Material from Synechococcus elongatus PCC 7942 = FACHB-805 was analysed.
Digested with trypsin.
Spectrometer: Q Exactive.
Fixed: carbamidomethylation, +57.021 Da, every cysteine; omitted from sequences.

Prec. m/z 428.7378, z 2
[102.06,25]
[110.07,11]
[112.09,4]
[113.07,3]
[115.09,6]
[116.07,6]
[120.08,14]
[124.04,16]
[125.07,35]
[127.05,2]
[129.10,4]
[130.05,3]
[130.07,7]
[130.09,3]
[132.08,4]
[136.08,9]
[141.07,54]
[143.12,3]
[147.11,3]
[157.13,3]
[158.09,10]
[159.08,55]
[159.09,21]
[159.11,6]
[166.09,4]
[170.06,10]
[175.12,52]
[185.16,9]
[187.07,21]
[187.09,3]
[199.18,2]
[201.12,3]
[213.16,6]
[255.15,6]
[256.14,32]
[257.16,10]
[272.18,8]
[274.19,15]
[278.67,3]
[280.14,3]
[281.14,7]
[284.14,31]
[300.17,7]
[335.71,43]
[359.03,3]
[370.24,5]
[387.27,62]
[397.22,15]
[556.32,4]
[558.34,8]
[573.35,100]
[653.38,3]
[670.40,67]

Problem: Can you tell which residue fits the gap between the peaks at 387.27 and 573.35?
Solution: The gap comes to 186.08. The residue that fits is tryptophan (W), residue mass 186.08.

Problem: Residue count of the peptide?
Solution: A total of 7 residues.

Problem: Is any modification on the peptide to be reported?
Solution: No, there is none to report.

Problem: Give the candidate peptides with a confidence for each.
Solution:
* GEPWLVR - confident, 99%

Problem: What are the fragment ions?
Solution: 102.06 imm E, 112.09 imm R-NH3, 158.09 y1-NH3, 159.08 a2, 159.09 imm W, 175.12 y1, 185.16 int. LV-CO, 187.07 b2, 213.16 int. LV, 256.14 int. PW-CO, 257.16 y2-NH3, 272.18 int. WL-CO, 274.19 y2, 278.67 y4-NH3^2, 284.14 int. PW, 300.17 int. WL, 335.71 y5^2, 370.24 y3-NH3, 387.27 y3, 397.22 int. PWL, 556.32 y4-NH3, 573.35 y4, 653.38 y5-NH3, 670.40 y5

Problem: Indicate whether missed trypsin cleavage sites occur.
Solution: No site was missed.

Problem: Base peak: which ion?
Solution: Assignment for m/z 573.35: y4, i.e. the last 4 residues (WLVR), charge 1+.